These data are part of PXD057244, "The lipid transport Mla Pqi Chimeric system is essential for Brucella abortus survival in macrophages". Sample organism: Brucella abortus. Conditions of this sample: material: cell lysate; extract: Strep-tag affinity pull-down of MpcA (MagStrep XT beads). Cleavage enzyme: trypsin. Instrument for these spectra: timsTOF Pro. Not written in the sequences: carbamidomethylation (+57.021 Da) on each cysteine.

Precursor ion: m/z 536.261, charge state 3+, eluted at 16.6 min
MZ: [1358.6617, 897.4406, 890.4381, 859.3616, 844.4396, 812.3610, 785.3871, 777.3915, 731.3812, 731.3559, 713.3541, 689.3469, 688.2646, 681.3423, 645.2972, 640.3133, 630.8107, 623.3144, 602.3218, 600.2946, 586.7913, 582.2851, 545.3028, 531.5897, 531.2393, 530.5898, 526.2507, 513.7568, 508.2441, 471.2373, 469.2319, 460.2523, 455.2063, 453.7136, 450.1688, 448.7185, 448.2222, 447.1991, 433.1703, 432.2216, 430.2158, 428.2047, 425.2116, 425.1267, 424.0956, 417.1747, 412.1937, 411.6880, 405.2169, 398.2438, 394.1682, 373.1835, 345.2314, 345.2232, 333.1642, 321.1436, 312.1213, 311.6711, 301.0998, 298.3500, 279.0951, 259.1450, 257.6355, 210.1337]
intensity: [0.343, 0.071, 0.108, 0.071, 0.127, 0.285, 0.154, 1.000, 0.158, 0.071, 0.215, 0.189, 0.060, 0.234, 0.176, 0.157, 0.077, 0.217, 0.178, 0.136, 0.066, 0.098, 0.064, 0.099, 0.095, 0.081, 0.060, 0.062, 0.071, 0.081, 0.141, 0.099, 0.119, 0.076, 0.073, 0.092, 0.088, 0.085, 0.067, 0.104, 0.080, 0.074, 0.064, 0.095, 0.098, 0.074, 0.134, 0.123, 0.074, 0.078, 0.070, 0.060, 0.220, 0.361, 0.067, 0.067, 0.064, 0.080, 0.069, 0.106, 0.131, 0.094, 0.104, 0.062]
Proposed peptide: ETPHHVEPGYDGLR - 0.90
Mods: none; Explained intensity: 34%; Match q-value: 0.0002; Protein match: Metallo-beta-lactamase domain-containing protein (BruAb1_1003, Q57DD1); Protein's organism: Brucella abortus; Observed mass: 1605.761 Da; Residues the ladder does not order: E1-P3, H4-V6, P8-G9, G12-R14
Explained peaks:
y3 345.2232
internal PGYD 433.1703
b4-H2O 447.1991
y8++ 453.7136
y4 460.2523
parent-NH3+++ 530.5898
y5 623.3144
y11++ 640.3133
y7 777.3915
b7-H2O 812.3610
y12-H2O 1358.6617